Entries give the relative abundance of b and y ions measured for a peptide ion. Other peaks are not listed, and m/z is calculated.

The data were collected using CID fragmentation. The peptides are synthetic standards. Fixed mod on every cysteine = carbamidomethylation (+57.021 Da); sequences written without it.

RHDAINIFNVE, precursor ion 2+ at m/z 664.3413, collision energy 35
[
m/z 247.129, intensità 4.0 y2+
m/z 354.183, intensità 1.0 b6++
m/z 361.172, intensità 4.0 y3+
m/z 409.194, intensità 1.0 b3+
m/z 410.725, intensità 4.0 b7++
m/z 480.231, intensità 2.0 b4+
m/z 484.259, intensità 3.0 b8++
m/z 508.240, intensità 7.0 y4+
m/z 541.281, intensità 62.0 b9++
m/z 590.815, intensità 100.0 b10++
m/z 593.315, intensità 10.0 b5+
m/z 621.324, intensità 2.0 y5+
m/z 707.358, intensità 4.0 b6+
m/z 735.367, intensità 3.0 y6+
m/z 820.442, intensità 18.0 b7+
m/z 967.511, intensità 11.0 b8+
m/z 1081.554, intensità 7.0 b9+
m/z 1180.622, intensità 1.0 b10+
]

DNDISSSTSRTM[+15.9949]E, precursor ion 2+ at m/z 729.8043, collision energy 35
[
m/z 295.096, intensità 5.1 y2+
m/z 345.104, intensità 7.7 b3+
m/z 396.144, intensità 12.8 y3+
m/z 414.182, intensità 7.7 y7++
m/z 458.188, intensità 5.1 b4+
m/z 545.220, intensità 5.1 b5+
m/z 552.245, intensità 17.9 y4+
m/z 557.756, intensità 10.3 y10++
m/z 582.760, intensità 10.3 b11++
m/z 615.269, intensità 12.8 y11++
m/z 639.277, intensità 28.2 y5+
m/z 656.278, intensità 23.1 b12++
m/z 672.291, intensità 15.4 y12++
m/z 740.324, intensità 23.1 y6+
m/z 827.356, intensità 38.5 y7+
m/z 914.388, intensità 48.7 y8+
m/z 1001.420, intensità 100.0 y9+
m/z 1063.465, intensità 7.7 b10+
m/z 1114.505, intensità 23.1 y10+
m/z 1164.513, intensità 5.1 b11+
m/z 1229.531, intensità 2.6 y11+
]

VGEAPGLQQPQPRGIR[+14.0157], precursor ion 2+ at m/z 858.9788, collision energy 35
[
m/z 286.140, intensità 2.0 b3+
m/z 357.177, intensità 1.0 b4+
m/z 359.240, intensità 3.0 y3+
m/z 603.857, intensità 1.0 y10++
m/z 612.394, intensità 6.0 y5+
m/z 624.335, intensità 3.0 b7+
m/z 632.368, intensità 6.0 y11++
m/z 679.862, intensità 1.0 b13++
m/z 680.894, intensità 23.0 y12++
m/z 708.373, intensità 3.0 b14++
m/z 716.413, intensità 100.0 y13++
m/z 752.394, intensità 3.0 b8+
m/z 764.915, intensità 3.0 b15++
m/z 780.934, intensità 4.0 y14++
m/z 809.445, intensità 3.0 y15++
m/z 837.505, intensità 10.0 y7+
m/z 880.452, intensità 4.0 b9+
m/z 965.564, intensità 2.0 y8+
m/z 1093.623, intensità 2.0 y9+
m/z 1105.564, intensità 4.0 b11+
m/z 1358.718, intensità 5.0 b13+
m/z 1360.781, intensità 2.0 y12+
m/z 1415.739, intensità 1.0 b14+
m/z 1528.823, intensità 11.0 b15+
]

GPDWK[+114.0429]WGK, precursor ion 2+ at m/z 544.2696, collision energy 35
[
m/z 155.081, intensità 1.0 b2+
m/z 204.134, intensità 22.0 y2+
m/z 270.108, intensità 31.0 b3+
m/z 390.214, intensità 100.0 y3+
m/z 409.719, intensità 15.0 y5++
m/z 442.706, intensità 3.0 b6++
m/z 456.188, intensità 23.0 b4+
m/z 467.233, intensità 22.0 y6++
m/z 471.217, intensità 10.0 b7++
m/z 515.759, intensità 69.0 y7++
m/z 632.351, intensità 85.0 y4+
m/z 698.326, intensità 69.0 b5+
m/z 818.431, intensità 60.0 y5+
m/z 884.405, intensità 45.0 b6+
m/z 933.458, intensità 38.0 y6+
m/z 941.426, intensità 28.0 b7+
]

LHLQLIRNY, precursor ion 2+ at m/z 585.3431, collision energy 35
[
m/z 182.081, intensità 1.0 y1+
m/z 251.150, intensità 59.0 b2+
m/z 296.124, intensità 5.0 y2+
m/z 364.234, intensità 35.0 b3+
m/z 437.785, intensità 13.0 b7++
m/z 452.225, intensità 33.0 y3+
m/z 492.293, intensità 12.0 b4+
m/z 494.806, intensità 38.0 b8++
m/z 528.801, intensità 48.0 y8++
m/z 565.309, intensità 26.0 y4+
m/z 605.377, intensità 17.0 b5+
m/z 678.393, intensità 27.0 y5+
m/z 718.461, intensità 23.0 b6+
m/z 806.452, intensità 49.0 y6+
m/z 874.562, intensità 16.0 b7+
m/z 919.536, intensità 100.0 y7+
m/z 988.605, intensità 2.0 b8+
]

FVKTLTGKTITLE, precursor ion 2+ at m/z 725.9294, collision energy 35
[
m/z 247.144, intensità 4.0 b2+
m/z 261.145, intensità 7.0 y2+
m/z 362.192, intensità 8.0 y3+
m/z 375.239, intensità 10.0 b3+
m/z 381.224, intensità 1.0 y7++
m/z 475.276, intensità 3.0 y4+
m/z 476.287, intensità 18.0 b4+
m/z 488.795, intensità 2.0 b9++
m/z 545.337, intensità 9.0 b10++
m/z 576.324, intensità 6.0 y5+
m/z 589.371, intensità 28.0 b5+
m/z 595.861, intensità 31.0 b11++
m/z 602.861, intensità 81.0 y11++
m/z 652.395, intensità 100.0 y12++
m/z 690.419, intensità 35.0 b6+
m/z 704.419, intensità 16.0 y6+
m/z 747.440, intensità 6.0 b7+
m/z 761.440, intensità 39.0 y7+
m/z 862.488, intensità 63.0 y8+
m/z 875.535, intensità 18.0 b8+
m/z 975.572, intensità 34.0 y9+
m/z 976.583, intensità 18.0 b9+
m/z 1076.620, intensità 53.0 y10+
m/z 1089.667, intensità 35.0 b10+
m/z 1190.714, intensità 19.0 b11+
m/z 1204.715, intensità 10.0 y11+
m/z 1303.798, intensità 3.0 b12+
]

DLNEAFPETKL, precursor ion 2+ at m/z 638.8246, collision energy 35
[
m/z 229.118, intensità 2.0 b2+
m/z 260.197, intensità 11.0 y2+
m/z 343.161, intensità 3.0 b3+
m/z 361.245, intensità 6.0 y3+
m/z 472.204, intensità 9.0 b4+
m/z 490.287, intensità 3.0 y4+
m/z 524.769, intensità 14.0 y9++
m/z 543.241, intensità 24.0 b5+
m/z 573.277, intensità 6.0 b10++
m/z 581.311, intensità 4.0 y10++
m/z 587.340, intensità 100.0 y5+
m/z 690.309, intensità 78.0 b6+
m/z 734.408, intensità 41.0 y6+
m/z 787.362, intensità 2.0 b7+
m/z 805.445, intensità 19.0 y7+
m/z 916.405, intensità 5.0 b8+
m/z 934.488, intensità 7.0 y8+
m/z 1017.452, intensità 21.0 b9+
m/z 1048.531, intensità 11.0 y9+
m/z 1145.547, intensità 5.0 b10+
]

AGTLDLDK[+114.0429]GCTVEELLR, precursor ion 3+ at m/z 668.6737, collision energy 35
[
m/z 201.147, intensità 1.0 y3++
m/z 230.114, intensità 4.0 b3+
m/z 288.203, intensità 13.0 y2+
m/z 330.190, intensità 2.0 y5++
m/z 343.198, intensità 4.0 b4+
m/z 379.724, intensità 4.0 y6++
m/z 401.287, intensità 14.0 y3+
m/z 430.248, intensità 5.0 y7++
m/z 458.225, intensità 10.0 b5+
m/z 464.740, intensità 1.0 b8++
m/z 493.251, intensità 5.0 b9++
m/z 510.263, intensità 12.0 y8++
m/z 530.330, intensità 36.0 y4+
m/z 538.774, intensità 13.0 y9++
m/z 571.309, intensità 14.0 b6+
m/z 573.266, intensità 7.0 b10++
m/z 623.790, intensità 17.0 b11++
m/z 659.372, intensità 100.0 y5+
m/z 673.324, intensità 1.0 b12++
m/z 686.336, intensità 14.0 b7+
m/z 717.356, intensità 24.0 y11++
m/z 737.846, intensità 8.0 b13++
m/z 758.441, intensità 42.0 y6+
m/z 773.898, intensità 43.0 y12++
m/z 802.367, intensità 5.0 b14++
m/z 831.412, intensità 66.0 y13++
m/z 859.488, intensità 49.0 y7+
m/z 887.954, intensità 22.0 y14++
m/z 915.451, intensità 9.0 b16++
m/z 928.473, intensità 12.0 b8+
m/z 938.478, intensità 10.0 y15++
m/z 966.988, intensità 3.0 y16++
m/z 985.495, intensità 7.0 b9+
m/z 1019.519, intensità 4.0 y8+
m/z 1076.541, intensità 7.0 y9+
m/z 1145.526, intensità 4.0 b10+
m/z 1246.573, intensità 2.0 b11+
m/z 1345.642, intensità 1.0 b12+
]

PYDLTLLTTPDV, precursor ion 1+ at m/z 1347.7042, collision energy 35
[
m/z 489.234, intensità 9.5 b4+
m/z 590.282, intensità 19.0 b5+
m/z 703.366, intensità 33.3 b6+
m/z 758.429, intensità 9.5 y7+
m/z 816.450, intensità 100.0 b7+
m/z 859.477, intensità 9.5 y8+
m/z 917.498, intensità 38.1 b8+
m/z 972.561, intensità 4.8 y9+
m/z 1018.546, intensità 100.0 b9+
m/z 1115.598, intensità 4.8 b10+
m/z 1230.625, intensità 38.1 b11+
]

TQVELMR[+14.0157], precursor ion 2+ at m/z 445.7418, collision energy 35
[
m/z 189.135, intensità 4.0 y1+
m/z 230.114, intensità 49.0 b2+
m/z 320.175, intensità 4.0 y2+
m/z 329.182, intensità 15.0 b3+
m/z 331.189, intensità 3.0 y5++
m/z 395.218, intensità 4.0 y6++
m/z 433.259, intensità 8.0 y3+
m/z 458.225, intensità 2.0 b4+
m/z 562.302, intensità 31.0 y4+
m/z 571.309, intensità 2.0 b5+
m/z 661.370, intensità 100.0 y5+
m/z 702.349, intensità 2.0 b6+
]